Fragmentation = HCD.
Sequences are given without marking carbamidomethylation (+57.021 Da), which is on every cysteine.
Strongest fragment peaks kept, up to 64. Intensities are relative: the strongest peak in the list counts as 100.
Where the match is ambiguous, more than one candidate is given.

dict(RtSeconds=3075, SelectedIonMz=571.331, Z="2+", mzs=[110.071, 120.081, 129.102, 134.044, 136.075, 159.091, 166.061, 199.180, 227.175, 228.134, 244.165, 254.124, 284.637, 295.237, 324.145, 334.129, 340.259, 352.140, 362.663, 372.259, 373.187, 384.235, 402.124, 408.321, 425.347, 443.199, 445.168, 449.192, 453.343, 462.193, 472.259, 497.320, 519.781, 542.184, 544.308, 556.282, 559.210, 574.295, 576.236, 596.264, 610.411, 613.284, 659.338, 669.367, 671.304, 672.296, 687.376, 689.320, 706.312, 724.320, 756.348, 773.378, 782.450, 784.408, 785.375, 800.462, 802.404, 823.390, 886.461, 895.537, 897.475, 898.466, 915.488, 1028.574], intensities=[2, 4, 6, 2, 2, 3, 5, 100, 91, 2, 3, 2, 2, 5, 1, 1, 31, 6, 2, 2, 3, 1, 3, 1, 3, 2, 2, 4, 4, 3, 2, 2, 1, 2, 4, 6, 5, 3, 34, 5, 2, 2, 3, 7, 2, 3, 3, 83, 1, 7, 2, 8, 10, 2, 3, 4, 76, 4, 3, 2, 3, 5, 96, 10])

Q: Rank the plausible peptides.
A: LLLLLNRGDD [99%]

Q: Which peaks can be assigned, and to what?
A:
- y(1)+, 134.044
- a(2)+, 199.180
- b(2)+, 227.175
- internal LN, 228.134
- b(3)+, 340.259
- internal LNR, 384.235
- a(4)+, 425.347
- internal NRGD, 443.199
- y(4)-NH3+, 445.168
- b(4)+, 453.343
- y(4)+, 462.193
- internal LLNR, 497.320
- y(5)-NH3+, 559.210
- y(5)+, 576.236
- y(6)-H2O+, 671.304
- y(6)-NH3+, 672.296
- y(6)+, 689.320
- y(7)-NH3+, 785.375
- y(7)+, 802.404
- y(8)-H2O+, 897.475
- y(8)-NH3+, 898.466
- y(8)+, 915.488
- y(9)+, 1028.574

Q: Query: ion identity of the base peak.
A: Identity of m/z 199.180: a(2)+ - the first 2 residues (LL), charge 1+, minus CO.

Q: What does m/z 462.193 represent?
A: m/z 462.193: y(4)+, the last 4 residues (RGDD), charge 1+.

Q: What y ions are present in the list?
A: y1, y4, y5, y6, y7, y8 and y9.